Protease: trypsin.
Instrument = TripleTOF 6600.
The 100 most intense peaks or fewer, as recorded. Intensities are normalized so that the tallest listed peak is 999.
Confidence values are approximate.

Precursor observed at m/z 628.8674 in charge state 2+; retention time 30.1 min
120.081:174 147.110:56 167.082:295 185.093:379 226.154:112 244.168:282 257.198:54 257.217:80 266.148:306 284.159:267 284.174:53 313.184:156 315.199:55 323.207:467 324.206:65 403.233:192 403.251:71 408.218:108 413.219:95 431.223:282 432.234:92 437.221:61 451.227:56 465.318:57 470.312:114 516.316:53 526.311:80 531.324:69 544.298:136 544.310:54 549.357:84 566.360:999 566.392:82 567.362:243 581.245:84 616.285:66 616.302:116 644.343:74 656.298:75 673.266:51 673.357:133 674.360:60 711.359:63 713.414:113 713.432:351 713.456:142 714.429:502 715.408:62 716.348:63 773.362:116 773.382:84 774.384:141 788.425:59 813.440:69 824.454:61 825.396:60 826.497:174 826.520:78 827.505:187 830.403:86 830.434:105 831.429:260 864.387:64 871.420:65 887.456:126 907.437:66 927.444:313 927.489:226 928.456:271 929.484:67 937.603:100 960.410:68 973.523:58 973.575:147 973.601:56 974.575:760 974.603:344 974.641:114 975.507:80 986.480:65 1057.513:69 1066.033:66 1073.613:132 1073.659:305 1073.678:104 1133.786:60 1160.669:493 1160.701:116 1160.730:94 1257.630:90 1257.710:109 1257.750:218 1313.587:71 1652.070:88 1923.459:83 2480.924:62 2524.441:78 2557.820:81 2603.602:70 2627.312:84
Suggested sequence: PSVFIFPPKPK
Conf.: 99%
PTMs: none
Elemental formula: C64H97N13O13
Calculated mass: 1255.7329 Da
Mass error: -10.0 ppm
Matched intensity: 35%
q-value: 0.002
Identified fragments:
120.08,Imm-F
147.11,y1
167.08,b2-H2O
185.09,b2
226.15,y2-H2O
244.17,y2
266.15,b3-H2O
284.16,b3
323.21,internal PPK
403.23,a4
413.22,b4-H2O
431.22,b4
516.32,a5
526.31,b5-H2O
544.31,b5
566.36,y5
567.36,y5 isotope
673.36,b6-H2O
674.36,b6-H2O isotope
713.43,y6
788.43,b7
826.52,y7
973.58,y8